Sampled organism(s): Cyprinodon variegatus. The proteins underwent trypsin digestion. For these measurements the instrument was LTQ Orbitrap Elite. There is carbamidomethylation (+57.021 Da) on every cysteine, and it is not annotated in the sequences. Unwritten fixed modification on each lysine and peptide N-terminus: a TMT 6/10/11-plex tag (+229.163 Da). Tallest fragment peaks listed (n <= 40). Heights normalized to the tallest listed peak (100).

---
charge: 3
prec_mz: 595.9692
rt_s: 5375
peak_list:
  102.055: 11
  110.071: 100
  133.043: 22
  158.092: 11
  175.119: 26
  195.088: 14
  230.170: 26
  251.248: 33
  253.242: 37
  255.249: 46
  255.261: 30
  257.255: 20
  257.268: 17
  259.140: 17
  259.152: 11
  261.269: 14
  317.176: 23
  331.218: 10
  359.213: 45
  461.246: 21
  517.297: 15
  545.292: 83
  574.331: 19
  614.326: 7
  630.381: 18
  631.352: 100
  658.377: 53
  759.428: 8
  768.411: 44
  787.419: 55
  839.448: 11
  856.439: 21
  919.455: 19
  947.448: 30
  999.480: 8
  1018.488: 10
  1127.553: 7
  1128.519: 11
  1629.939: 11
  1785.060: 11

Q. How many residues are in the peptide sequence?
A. 13 residues long.

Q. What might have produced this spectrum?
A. EWIECAHGIGQTR (confident, 99%)

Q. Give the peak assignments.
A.
102.06: imm. E
110.07: imm. H
133.04: imm. C(cam)
158.09: y1-NH3
175.12: y1
195.09: int(HG)
230.17: intact tag
259.14: y2-NH3
331.22: a1
359.21: b1
461.25: y4
517.30: a2
545.29: b2
574.33: y5
614.33: y6-NH3
630.38: a3
631.35: y6
658.38: b3
759.43: a4
768.41: y7
787.42: b4
839.45: y8
919.46: a5
947.45: b5
999.48: y9
1018.49: b6
1128.52: y10

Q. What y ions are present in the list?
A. y1, y4, y5, y6, y7, y8, y9 and y10.